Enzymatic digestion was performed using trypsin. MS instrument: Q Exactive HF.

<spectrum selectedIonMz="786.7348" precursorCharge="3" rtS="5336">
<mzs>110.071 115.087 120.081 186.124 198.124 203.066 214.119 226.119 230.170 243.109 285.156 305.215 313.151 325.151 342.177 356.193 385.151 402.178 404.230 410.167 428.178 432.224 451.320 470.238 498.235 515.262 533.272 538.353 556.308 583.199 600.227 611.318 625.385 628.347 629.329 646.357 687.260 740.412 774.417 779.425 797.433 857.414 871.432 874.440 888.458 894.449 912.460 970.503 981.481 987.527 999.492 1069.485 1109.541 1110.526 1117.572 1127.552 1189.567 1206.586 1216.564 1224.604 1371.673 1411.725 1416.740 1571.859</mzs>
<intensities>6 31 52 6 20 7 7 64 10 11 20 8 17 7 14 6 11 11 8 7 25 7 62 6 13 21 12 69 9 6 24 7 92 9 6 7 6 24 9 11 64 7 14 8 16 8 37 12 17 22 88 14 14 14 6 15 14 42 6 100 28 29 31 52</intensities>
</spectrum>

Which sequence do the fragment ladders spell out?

Precursor m/z = 786.7348, charge = 3+, neutral mass = 2357.183 Da.

y ions, from the C-terminus, starting at water plus a proton (19.018):
y1 451.320: +432.302 = K(+304.21)
y2 538.353: +87.033 = S
y3 625.385: +87.032 = S
y4 740.412: +115.027 = D
y5 797.433: +57.021 = G
y6 912.460: +115.027 = D
y7 999.492: +87.032 = S
y8 1127.552: +128.060 = Q
y9 1224.604: +97.052 = P
y10 1371.673: +147.069 = F
From the last y ion to the intact peptide (MH+): 986.52 = an unread stretch

b series (read from the N-terminus; start 1.007, a proton):
b? 285.156: +284.149 = maybe Q + R; order not shown
b? 432.224: +147.068 = F
b? 533.272: +101.048 = T
b? 646.357: +113.085 = L/I
b? 774.417: +128.060 = Q
b? 888.458: +114.041 = N
b? 987.527: +99.069 = V

These singly charged ions give only part of the sequence: [gap 284.149]FTLQNVFPQSDGDSSK[TMTpro]. Mass does not tell L from I, so L stands for either.

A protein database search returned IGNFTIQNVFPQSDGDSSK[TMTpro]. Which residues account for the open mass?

284.149: IGN, 284.148 by calculation
The whole peptide comes to 2357.182 Da, against 2357.183 measured.

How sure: 0.99
Matched peaks:
* 451.32 = y1
* 538.35 = y2
* 625.39 = y3
* 740.41 = y4
* 797.43 = y5
* 912.46 = y6
* 999.49 = y7
* 1127.55 = y8
* 1224.60 = y9
* 1371.67 = y10
* 285.16 = b3
* 432.22 = b4
* 533.27 = b5
* 646.36 = b6
* 774.42 = b7
* 888.46 = b8
* 987.53 = b9
* 779.43 = y5-H2O
* 894.45 = y6-H2O
* 981.48 = y7-H2O
* 1109.54 = y8-H2O
* 1110.53 = y8-NH3
* 1206.59 = y9-H2O
* 515.26 = b5-H2O
* 628.35 = b6-H2O
* 629.33 = b6-NH3
* 871.43 = b8-NH3
* 970.50 = b9-NH3
* 1117.57 = b10-NH3
* 404.23 = a4
* 186.12 = internal NV-CO
* 198.12 = internal PQ-CO
* 203.07 = internal SD
* 214.12 = internal NV
* 226.12 = internal PQ
* 243.11 = internal QN
* 313.15 = internal PQS
* 342.18 = internal QNV
* 356.19 = internal IQN
* 428.18 = internal PQSD
* 600.23 = internal PQSDGD
* 120.08 = imm F
* 305.22 = whole tag